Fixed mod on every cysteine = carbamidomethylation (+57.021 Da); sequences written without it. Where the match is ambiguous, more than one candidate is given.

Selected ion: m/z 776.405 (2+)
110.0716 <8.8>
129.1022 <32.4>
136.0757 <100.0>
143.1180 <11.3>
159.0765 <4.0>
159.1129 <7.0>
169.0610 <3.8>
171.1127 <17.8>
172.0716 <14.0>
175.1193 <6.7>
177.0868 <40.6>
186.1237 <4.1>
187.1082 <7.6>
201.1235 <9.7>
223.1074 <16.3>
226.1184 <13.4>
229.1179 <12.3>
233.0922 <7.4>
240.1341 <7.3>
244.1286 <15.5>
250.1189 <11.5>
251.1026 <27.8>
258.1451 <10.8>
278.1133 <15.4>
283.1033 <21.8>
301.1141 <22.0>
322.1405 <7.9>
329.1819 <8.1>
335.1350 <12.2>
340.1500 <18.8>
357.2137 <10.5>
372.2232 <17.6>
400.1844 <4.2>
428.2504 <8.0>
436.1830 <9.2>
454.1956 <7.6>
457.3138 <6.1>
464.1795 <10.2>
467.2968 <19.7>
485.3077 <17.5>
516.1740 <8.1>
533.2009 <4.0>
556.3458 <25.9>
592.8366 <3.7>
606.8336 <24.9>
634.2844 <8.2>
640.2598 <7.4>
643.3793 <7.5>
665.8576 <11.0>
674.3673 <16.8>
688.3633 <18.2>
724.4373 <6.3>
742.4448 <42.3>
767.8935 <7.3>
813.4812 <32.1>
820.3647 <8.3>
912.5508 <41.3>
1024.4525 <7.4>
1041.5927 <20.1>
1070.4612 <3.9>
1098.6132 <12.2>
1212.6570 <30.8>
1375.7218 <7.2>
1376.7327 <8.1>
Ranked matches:
1. KDKIASVAVEGNYSA, probability 0.99
PTMs: none
Cleavages seen: 12 of 14
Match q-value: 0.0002
Source protein: Membrane-associated protease 1 (RIL182_02785, C7GEE9)
Protein's organism: Roseburia intestinalis
Neutral mass: 1550.795 Da
Order taken from the database: K1-D2, S14-A15
Identified fragments:
136.0757  immonium Y
143.1180  int(VA-CO)
159.0765  y2-H2O
159.1129  int(SV-CO)
171.1127  int(VA)
172.0716  int(GN)
177.0868  y2
187.1082  int(SV)
201.1235  int(VE-CO)
223.1074  int(YS-CO)
226.1184  b2-H2O
229.1179  int(VE)
233.0922  int(YS-H2O)
240.1341  int(ASV-H2O)
244.1286  b2
250.1189  int(NY-CO)
251.1026  int(YS)
258.1451  int(ASV)
278.1133  int(NY)
283.1033  int(EGN-H2O)
301.1141  int(EGN)
322.1405  y3-H2O
329.1819  int(ASVA)
335.1350  int(GNY)
340.1500  y3
357.2137  int(DKI)
372.2232  b3
400.1844  int(VEGN)
428.2504  int(DKIA)
436.1830  y4-H2O
454.1956  y4
457.3138  a4
464.1795  int(EGNY)
467.2968  b4-H2O
485.3077  b4
556.3458  b5
606.8336  b12++
640.2598  y6
643.3793  b6
688.3633  b13++
724.4373  b7-H2O
742.4448  b7
767.8935  precursor-NH3++
813.4812  b8
912.5508  b9
1041.5927  b10
1098.6132  b11
1212.6570  b12
1375.7218  b13
1376.7327  b13 isotope

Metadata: The sample was prepared from Roseburia intestinalis L1-82. Experimental condition: strain: L1-82; genome: PRJNA30005; medium: YCFA with 0.5% acetylated galactoglucomannan; time: mid-exponential phase. The proteins had been digested by trypsin. How were the spectra acquired? On Q Exactive, using HCD.